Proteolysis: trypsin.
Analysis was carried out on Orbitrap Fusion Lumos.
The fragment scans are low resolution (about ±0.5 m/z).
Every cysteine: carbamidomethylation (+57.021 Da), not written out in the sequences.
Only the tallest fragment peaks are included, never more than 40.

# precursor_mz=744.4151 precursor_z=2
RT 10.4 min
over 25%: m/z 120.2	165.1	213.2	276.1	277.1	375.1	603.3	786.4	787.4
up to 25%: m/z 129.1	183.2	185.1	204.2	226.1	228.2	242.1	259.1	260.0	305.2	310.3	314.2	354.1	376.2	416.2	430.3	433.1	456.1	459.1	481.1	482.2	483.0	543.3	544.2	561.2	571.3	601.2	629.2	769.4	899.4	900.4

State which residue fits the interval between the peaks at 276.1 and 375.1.
The spacing comes out at 99.0. That corresponds to valine (V), residue mass 99.1.

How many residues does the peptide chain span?
13 residues long.

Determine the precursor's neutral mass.
From (m/z − 1.00728) × 2 we get 1486.816 Da.

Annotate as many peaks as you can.
- 305.2: y3 +SAK
- 433.1: y4 +Q
- 561.2: y5 +Q
- 786.4: y7 +PQ
- 899.4: y8 +I
- 276.1: b2 +FQ
- 375.1: b3 +V
- 129.1: y1-18
- 416.2: y4-17
- 543.3: y5-18
- 544.2: y5-17
- 769.4: y7-17
- 259.1: b2-17
- 571.3: b5-18
- 376.2: b3 13C

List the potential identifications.
FQVITIPQQQSAK
Conf.: 99%

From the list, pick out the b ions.
b2 and b3.

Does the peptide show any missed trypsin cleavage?
The peptide contains none.

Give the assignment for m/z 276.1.
What appears at m/z 276.1 is b2, namely the first 2 residues (FQ), charge 1+.

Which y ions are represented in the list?
y3, y4, y5, y7 and y8.